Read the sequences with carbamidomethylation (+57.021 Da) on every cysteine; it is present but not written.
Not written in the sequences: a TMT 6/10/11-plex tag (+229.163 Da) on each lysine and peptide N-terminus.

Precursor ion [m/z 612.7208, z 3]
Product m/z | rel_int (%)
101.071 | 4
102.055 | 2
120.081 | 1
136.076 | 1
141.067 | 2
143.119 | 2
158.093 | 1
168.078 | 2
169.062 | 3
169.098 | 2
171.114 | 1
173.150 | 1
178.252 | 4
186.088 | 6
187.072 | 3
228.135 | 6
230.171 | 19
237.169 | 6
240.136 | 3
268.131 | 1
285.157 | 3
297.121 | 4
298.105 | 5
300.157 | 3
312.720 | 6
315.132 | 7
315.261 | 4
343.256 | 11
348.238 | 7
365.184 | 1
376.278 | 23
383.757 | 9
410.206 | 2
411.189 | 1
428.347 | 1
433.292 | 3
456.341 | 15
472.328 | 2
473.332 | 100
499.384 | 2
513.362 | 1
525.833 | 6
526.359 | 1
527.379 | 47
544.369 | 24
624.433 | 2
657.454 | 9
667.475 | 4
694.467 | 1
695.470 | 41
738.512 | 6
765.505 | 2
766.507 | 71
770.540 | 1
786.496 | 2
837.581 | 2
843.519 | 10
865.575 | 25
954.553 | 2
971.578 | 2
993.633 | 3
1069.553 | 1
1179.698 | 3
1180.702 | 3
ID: ILAPAAVQGELAPK, very high, 99%
Mods: only the fixed ones
Elemental formula: C79[13C]8H148N18[15N]2O22
Theoretical neutral mass: 1835.1286 Da
Share of listed intensity explained: 89%
Bond coverage: 13 of 13
Organism: Desulfitobacterium hafniense
Residues the ladder does not order: none
Peak assignments: 473.332 [y2]; 766.507 [b6]; 527.379 [b3]; 695.470 [b5]; 865.575 [b7]; 544.369 [y3]; 376.278 [y1]; 230.171 [tag ion]; 456.341 [b2]; 343.256 [b1]; 843.519 [y6]; 657.454 [y4]; 315.132 [QGE internal]; 228.135 [VQ internal]; 186.088 [QG internal]; 738.512 [a6]; 237.169 [y2++]; 297.121 [QGE-H2O internal]; 315.261 [a1]; 101.071 [imm(Q)]; 667.475 [a5]; 187.072 [GE internal]; 240.136 [APA internal]; 300.157 [GEL internal]; 285.157 [VQG internal]; 1180.702 [b10 isotope]; 993.633 [b8]; 169.062 [GE-H2O internal]; 1179.698 [b10]; 837.581 [a7]; 786.496 [y5]; 971.578 [y7]; 954.553 [y7-NH3]; 102.055 [imm(E)]; 624.433 [b4]; 143.119 [AV-CO internal]; 499.384 [a3]; 169.098 [AP internal]; 158.093 [QG-CO internal]; 428.347 [a2]; 526.359 [y3-H2O]; 171.114 [AV internal]

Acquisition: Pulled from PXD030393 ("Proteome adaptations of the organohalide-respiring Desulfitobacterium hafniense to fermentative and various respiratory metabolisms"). Taxon: Desulfitobacterium hafniense DCB-2. Experimental condition: strain: DCB-2; material: cells; extract: OFF-Gel peptide fraction; fraction: 07. The proteins had been digested by trypsin. Tandem mass spectra were obtained on Orbitrap Fusion Lumos by means of HCD fragmentation.